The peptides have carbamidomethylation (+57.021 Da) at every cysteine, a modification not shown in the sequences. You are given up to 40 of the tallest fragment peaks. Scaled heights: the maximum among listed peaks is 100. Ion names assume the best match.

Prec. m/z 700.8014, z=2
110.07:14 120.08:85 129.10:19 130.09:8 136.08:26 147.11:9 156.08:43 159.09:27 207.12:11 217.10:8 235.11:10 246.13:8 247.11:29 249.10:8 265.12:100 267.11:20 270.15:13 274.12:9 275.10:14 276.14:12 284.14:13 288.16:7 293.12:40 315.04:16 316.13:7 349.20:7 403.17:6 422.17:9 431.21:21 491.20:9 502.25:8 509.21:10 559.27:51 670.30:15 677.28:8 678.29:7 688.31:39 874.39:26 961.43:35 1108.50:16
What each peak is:
y1 +H 156.08
y2 +Q 284.14
y3 +F 431.21
y4 +A 502.25
y5 +G 559.27
y6 +E 688.31
y7 +W 874.39
y8 +S 961.43
y9 +F 1108.50
b2 +EY 293.12
y2-NH3 267.11
y6-H2O 670.30
b2-H2O 275.10
b3-H2O 422.17
b4-H2O 509.21
a2 265.12
int FS-CO 207.12
int FS-H2O 217.10
int FS 235.11
int SW-CO 246.13
int SW 274.12
int FQ 276.14
int WE 316.13
imm(H) 110.07
imm(F) 120.08
imm(Y) 136.08
imm(W) 159.09
Ranking:
  EYFSWEGAFQH (0.99)
Mods: none
Elemental formula: C67H81N15O19
Theoretical neutral mass: 1399.5833 Da
Source protein: Elongation factor 1-gamma (EEF1G, P26641)
Position in protein: 415-425
Taxon: Homo sapiens
Measured neutral mass: 1399.588 Da
Residues the ladder does not order: E1-Y2

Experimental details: Taxonomy: Homo sapiens. Fragment ions were generated by HCD.